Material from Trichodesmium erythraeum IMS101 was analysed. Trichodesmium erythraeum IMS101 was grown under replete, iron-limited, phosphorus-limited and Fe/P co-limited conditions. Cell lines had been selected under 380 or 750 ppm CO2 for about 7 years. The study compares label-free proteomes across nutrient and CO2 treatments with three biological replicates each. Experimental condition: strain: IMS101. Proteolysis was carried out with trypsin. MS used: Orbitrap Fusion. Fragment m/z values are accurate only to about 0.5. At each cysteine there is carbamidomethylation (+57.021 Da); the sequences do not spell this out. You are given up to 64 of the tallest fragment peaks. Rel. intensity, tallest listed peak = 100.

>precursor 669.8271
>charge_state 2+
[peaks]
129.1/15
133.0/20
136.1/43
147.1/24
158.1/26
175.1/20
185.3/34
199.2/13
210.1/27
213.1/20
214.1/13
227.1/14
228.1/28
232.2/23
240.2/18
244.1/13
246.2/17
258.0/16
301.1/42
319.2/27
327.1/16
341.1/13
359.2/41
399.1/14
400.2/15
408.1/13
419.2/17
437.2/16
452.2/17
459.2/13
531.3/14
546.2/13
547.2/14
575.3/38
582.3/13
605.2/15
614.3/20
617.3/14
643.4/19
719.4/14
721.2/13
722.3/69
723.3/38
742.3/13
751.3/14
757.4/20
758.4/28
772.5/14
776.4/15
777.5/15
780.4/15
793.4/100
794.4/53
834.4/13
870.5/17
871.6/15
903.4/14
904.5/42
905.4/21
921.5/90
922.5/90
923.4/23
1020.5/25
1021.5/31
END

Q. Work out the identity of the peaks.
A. y1 +R (175.1), y2 +A (246.2), y3 +I (359.2), y5 +SE (575.3), y6 +F (722.3), y7 +A (793.4), y8 +Q (921.5), y9 +V (1020.5), b3 +ASC (319.2), b5 +VQ (546.2), b6 +A (617.3), y2-H2O (228.1), y3-H2O (341.1), y7-NH3 (776.4), y8-H2O (903.4), b3-H2O (301.1), b4-H2O (400.2), b8-NH3 (834.4), y6 iso1 (723.3), y7 iso1 (794.4)

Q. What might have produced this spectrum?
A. ASCVQAFSEIAR [very strong]